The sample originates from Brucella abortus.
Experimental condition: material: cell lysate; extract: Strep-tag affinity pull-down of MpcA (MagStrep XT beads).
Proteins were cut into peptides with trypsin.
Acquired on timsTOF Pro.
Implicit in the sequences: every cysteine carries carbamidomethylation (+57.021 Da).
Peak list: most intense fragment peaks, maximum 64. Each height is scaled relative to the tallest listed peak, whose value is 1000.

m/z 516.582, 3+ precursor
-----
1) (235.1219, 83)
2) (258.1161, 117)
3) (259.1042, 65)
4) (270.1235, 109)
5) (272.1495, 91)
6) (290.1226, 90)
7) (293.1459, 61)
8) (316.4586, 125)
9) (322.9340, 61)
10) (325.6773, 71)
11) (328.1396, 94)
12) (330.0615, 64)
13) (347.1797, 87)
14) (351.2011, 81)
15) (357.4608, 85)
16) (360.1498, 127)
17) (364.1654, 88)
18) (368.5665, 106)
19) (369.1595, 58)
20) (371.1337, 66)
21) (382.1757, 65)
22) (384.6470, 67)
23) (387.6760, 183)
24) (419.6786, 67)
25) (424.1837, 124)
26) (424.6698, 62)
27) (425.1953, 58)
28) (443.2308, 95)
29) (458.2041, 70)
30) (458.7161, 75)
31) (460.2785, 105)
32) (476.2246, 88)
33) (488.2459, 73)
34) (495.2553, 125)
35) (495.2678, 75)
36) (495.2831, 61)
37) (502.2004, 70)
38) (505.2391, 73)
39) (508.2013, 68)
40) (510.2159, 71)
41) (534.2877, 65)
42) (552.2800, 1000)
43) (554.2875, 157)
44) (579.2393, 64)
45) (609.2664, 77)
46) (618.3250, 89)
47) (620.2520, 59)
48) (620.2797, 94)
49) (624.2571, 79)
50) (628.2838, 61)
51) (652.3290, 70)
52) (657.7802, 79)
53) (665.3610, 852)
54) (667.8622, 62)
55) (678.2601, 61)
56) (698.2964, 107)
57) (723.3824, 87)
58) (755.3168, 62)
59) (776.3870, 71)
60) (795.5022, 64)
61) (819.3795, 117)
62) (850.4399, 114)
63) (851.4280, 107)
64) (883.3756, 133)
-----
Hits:
  GPHM(+15.99)ASTGQIGNSFK - fairly high, 90%
Mods: oxidation on M4
Elemental formula: C65H102N20O22S
Monoisotopic mass: 1546.7198 Da
Explained intensity: 42%
Bonds covered: 6 of 14
Protein match: Threonine--tRNA ligase (thrS, Q57D65)
Species: Brucella abortus
Observed mass: 1546.724 Da
Marked peaks: y(5) = 552.2800; y(6) = 665.3610; b(9) = 883.3756; y(4) = 495.2553; b(9)-CH4SO = 819.3795; y(8) = 850.4399; b(7) = 698.2964; y(12)-NH3^2 = 620.2797; b(6)-H2O^2 = 290.1226; b(5) = 510.2159; y(7)-NH3 = 776.3870; internal GNS = 259.1042; b(6)-H2O = 579.2393; b(8) = 755.3168; b(8)-H2O^2 = 369.1595